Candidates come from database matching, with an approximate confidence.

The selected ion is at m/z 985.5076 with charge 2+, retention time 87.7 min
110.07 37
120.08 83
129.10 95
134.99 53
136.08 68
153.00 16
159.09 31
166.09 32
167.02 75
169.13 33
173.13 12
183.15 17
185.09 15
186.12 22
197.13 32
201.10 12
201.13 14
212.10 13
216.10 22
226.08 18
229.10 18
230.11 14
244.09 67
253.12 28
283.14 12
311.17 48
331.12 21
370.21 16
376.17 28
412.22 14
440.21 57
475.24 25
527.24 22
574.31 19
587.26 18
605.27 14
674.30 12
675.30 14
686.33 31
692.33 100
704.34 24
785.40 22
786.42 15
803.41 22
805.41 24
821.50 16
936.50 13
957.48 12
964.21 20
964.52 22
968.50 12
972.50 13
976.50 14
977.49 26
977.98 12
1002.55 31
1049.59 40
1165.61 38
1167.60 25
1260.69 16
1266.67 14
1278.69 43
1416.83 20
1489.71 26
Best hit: AGTPMFVVKAYLPVNESF
How sure: firm
Calculated monoisotopic mass: 1969.0019 Da; Precursor error: -0.6 ppm; Bonds covered: 9 of 17; Source protein: Elongation factor 2 (EEF2, P13639); Measured neutral mass: 1969.001 Da
Peak labels: F immonium at 120.08 | Y immonium at 136.08 | y1 at 166.09 | int. PV-CO at 169.13 | int. PV at 197.13 | b3-H2O at 212.10 | int. NE-CO at 216.10 | int. NE-H2O at 226.08 | b3 at 230.11 | int. NE at 244.09 | y2 at 253.12 | int. PVN at 311.17 | int. NES at 331.12 | int. PMF at 376.17 | int. PVNE at 440.21 | int. PMFV at 475.24 | int. PVNES at 527.24 | b11-H2O^2 at 574.31 | b6-H2O at 587.26 | b6 at 605.27 | y6-NH3 at 675.30 | b7-H2O at 686.33 | y6 at 692.33 | b7 at 704.34 | b8-H2O at 785.40 | b15-NH3^2 at 786.42 | b8 at 803.41 | y7 at 805.41 | prec-H2O^2 at 976.50 | b10 at 1002.55 | b11 at 1165.61 | y10 at 1167.60 | b12-H2O at 1260.69 | y11 at 1266.67 | b12 at 1278.69

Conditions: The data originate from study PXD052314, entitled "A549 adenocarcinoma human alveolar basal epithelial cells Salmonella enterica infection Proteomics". The study's record names Escherichia coli and Homo sapiens. The sample: strain: A549; material: cells. The analysis was done without digesting the sample with a protease. Spectra were recorded on Orbitrap Exploris 480 using HCD fragmentation.